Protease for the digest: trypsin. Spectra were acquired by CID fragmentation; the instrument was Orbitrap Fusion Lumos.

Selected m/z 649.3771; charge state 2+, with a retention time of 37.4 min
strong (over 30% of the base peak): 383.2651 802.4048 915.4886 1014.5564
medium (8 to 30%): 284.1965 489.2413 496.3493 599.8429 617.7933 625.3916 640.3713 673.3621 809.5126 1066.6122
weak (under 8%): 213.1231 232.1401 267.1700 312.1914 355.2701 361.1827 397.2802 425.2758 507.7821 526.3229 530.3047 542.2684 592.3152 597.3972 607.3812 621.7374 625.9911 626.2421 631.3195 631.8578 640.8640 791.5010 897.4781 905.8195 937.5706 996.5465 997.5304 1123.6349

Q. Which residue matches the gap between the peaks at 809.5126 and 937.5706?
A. That is a gap of 128.0580, so it matches glutamine (Q) (residue mass 128.0586).

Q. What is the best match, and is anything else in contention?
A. VK[Propionyl]VLEK[Propionyl]QEGR
ID confidence: highly likely, 90%

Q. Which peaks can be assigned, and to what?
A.
m/z 232.1401: y2
m/z 267.1700: b2-NH3
m/z 284.1965: b2
m/z 355.2701: a3
m/z 361.1827: y3
m/z 383.2651: b3
m/z 397.2802: K[Propionyl]VL internal
m/z 489.2413: y4
m/z 496.3493: b4
m/z 507.7821: y8^2
m/z 526.3229: K[Propionyl]VLE internal
m/z 597.3972: a5
m/z 599.8429: y9^2
m/z 607.3812: b5-H2O
m/z 625.3916: b5
m/z 640.3713: parent-H2O^2
m/z 640.8640: parent-NH3^2
m/z 673.3621: y5
m/z 791.5010: b6-H2O
m/z 802.4048: y6
m/z 809.5126: b6
m/z 897.4781: y7-H2O
m/z 915.4886: y7
m/z 937.5706: b7
m/z 996.5465: y8-H2O
m/z 997.5304: y8-NH3
m/z 1014.5564: y8
m/z 1066.6122: b8
m/z 1123.6349: b9

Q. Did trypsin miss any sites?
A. There are none.

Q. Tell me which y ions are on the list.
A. y2, y3, y4, y5, y6, y7, y8 and y9.

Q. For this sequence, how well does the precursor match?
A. The calculated value is m/z 649.3774, and the resulting error is -0.4 ppm.